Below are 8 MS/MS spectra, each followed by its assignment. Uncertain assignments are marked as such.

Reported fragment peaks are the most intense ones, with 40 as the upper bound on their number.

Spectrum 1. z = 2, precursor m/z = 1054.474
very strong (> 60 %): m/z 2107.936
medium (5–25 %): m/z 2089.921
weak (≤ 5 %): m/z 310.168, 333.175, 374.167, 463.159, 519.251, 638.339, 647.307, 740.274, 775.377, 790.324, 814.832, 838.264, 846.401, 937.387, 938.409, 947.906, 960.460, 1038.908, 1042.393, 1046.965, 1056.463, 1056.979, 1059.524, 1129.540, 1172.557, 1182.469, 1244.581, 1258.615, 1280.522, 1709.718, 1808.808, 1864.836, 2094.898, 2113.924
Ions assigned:
638.339,y(6)
1864.836,y(16)
937.387,b(8)
814.832,b(14)++
1709.718,b(15)-H2O
2107.936,precursor
Call: GWGPHC(cam)EIC(cam)PFEGTVAYK
Assignment confidence: about even
Measured neutral mass: 2106.933 Da

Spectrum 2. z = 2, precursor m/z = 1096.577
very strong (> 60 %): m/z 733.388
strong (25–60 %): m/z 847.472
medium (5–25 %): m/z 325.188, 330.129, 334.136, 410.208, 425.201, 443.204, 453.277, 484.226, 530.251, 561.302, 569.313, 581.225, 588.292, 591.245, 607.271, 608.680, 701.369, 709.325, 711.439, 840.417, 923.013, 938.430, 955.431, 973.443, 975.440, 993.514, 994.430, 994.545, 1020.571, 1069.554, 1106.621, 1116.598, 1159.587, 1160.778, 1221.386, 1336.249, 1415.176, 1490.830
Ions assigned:
733.388,y(7)
1106.621,y(10) +IFL
330.129,b(3) +EEA
530.251,b(5) +LS
973.443,b(10)
561.302,y(5)-H2O
923.013,y(18)-H2O++
425.201,b(4)-H2O
840.417,b(9)-H2O
955.431,b(10)-H2O
325.188,int(PGLG)
Call: EEALSTGGLDLIFLPGLGFDK
Assignment confidence: highly likely
Backbone bonds with an ion: 5 of 20; Measured neutral mass: 2191.139 Da

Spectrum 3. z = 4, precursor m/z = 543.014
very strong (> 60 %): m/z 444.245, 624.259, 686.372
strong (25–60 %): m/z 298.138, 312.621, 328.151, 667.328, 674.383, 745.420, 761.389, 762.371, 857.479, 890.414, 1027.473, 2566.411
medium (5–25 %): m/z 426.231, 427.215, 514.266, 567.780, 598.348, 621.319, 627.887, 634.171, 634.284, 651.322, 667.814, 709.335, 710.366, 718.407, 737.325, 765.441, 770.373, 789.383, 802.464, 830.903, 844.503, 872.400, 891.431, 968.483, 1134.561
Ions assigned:
761.389,y(6)
890.414,y(7) +E
1134.561,y(9) +ML
567.780,y(9)++
667.328,y(11)++ +AQ
830.903,y(14)++ +DLV
624.259,b(5)
737.325,b(6) +L
427.215,b(11)+++
872.400,y(7)-H2O
328.151,b(3)-H2O
Call: HAHYDLVAQMLEKEEAER
Assignment confidence: highly likely
Backbone bonds with an ion: 7 of 17; Measured neutral mass: 2168.027 Da

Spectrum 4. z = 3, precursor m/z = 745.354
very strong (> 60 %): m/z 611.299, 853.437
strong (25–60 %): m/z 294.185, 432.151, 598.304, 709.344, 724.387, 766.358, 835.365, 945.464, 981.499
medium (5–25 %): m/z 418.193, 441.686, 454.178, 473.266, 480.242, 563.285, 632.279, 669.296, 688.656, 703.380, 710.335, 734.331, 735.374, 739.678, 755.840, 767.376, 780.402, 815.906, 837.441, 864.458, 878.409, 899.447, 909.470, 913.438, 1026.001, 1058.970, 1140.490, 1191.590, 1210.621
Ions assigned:
294.185,y(2) +FK
611.299,y(5) +STE
724.387,y(6) +L
853.437,y(7) +E
981.499,y(8) +Q
709.344,b(6)
766.358,b(7) +G
1140.490,b(10) +C(cam)VD
755.840,b(13)++ +LQE
1191.590,y(10)-H2O
739.678,precursor-NH3+++
432.151,int(GC(cam)VD)
Call: VHASWQGC(cam)VDLQELSTEFK
Assignment confidence: highly likely
Backbone bonds with an ion: 8 of 18; Measured neutral mass: 2233.040 Da

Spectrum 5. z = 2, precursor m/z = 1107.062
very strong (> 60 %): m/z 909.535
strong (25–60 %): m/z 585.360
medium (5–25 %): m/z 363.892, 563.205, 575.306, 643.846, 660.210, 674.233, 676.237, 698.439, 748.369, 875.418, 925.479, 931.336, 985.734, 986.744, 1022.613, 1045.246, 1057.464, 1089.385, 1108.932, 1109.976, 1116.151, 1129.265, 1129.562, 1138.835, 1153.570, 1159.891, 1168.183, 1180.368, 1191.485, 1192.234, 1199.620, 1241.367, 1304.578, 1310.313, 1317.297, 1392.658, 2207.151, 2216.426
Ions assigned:
585.360,y(5)
698.439,y(6) +L
909.535,y(8) +PN
1022.613,y(9) +I
674.233,b(5)
931.336,b(7) +EQ
1191.485,b(9) +FL
1304.578,b(10) +I
Call: DEDWQEQFLIPNLPLIDK
Assignment confidence: highly likely
Backbone bonds with an ion: 6 of 17; Measured neutral mass: 2212.109 Da

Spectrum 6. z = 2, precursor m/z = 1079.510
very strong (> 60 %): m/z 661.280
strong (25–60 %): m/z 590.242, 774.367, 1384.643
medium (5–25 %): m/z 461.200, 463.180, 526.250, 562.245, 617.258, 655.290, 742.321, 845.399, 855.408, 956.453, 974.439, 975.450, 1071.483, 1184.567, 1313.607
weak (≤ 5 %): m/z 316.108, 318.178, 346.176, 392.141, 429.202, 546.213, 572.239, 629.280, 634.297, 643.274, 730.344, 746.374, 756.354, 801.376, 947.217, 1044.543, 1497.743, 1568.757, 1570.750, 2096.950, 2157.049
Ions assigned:
661.280,y(5)
774.367,y(6) +L
845.399,y(7) +A
1313.607,b(12)
1384.643,b(13) +A
1497.743,b(14) +L
643.274,y(5)-H2O
756.354,y(6)-H2O
746.374,y(13)-H2O++
Call: STDPM(ox)TPAVFLHALDM(ox)SHR
Assignment confidence: about even
Measured neutral mass: 2157.005 Da

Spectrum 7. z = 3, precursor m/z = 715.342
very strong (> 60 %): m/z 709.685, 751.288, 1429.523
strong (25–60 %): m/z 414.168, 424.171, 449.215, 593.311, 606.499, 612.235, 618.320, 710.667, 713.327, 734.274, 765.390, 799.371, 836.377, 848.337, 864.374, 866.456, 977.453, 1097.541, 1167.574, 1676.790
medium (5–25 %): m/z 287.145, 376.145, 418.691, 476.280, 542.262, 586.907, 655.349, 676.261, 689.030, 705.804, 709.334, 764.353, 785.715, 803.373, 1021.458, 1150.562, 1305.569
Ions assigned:
618.320,y(5)
765.390,y(6) +F
866.456,y(7) +T
1167.574,y(10) +ATE
751.288,b(6)
376.145,b(6)++
864.374,b(7) +L
977.453,b(8) +L
1150.562,y(10)-NH3
734.274,b(6)-NH3
424.171,b(7)-NH3++
836.377,a(7)
709.334,precursor-H2O+++
Call: C(cam)SKC(cam)SQLLATETFVAWDK
Assignment confidence: highly likely
Backbone bonds with an ion: 6 of 17; Measured neutral mass: 2143.004 Da

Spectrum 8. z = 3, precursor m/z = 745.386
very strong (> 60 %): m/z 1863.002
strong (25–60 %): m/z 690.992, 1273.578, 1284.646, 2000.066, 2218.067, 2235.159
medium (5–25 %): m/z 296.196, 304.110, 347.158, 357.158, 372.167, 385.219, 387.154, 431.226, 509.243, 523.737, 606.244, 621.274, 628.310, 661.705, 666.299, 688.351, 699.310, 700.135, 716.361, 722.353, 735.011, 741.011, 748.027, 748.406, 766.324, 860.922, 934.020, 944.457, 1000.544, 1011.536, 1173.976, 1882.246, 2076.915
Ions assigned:
1284.646,y(10)
1863.002,y(16)
2000.066,y(17) +H
1000.544,y(17)++
372.167,b(3) +SFH
385.219,y(3)-NH3
722.353,b(7)-H2O
Call: SFHPLASPLPC(cam)DFHLLNLR
Assignment confidence: about even
Measured neutral mass: 2233.136 Da

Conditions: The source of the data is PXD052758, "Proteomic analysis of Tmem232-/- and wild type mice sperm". The sample was taken from Mus musculus. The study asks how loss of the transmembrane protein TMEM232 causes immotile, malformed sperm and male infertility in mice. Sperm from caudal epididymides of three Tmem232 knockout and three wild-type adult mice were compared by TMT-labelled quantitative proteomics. The sample was digested using trypsin. The mass spectrometer used for acquisition was timsTOF Pro. Where isotope peaks gave a fragment's charge, it was converted to its singly charged m/z.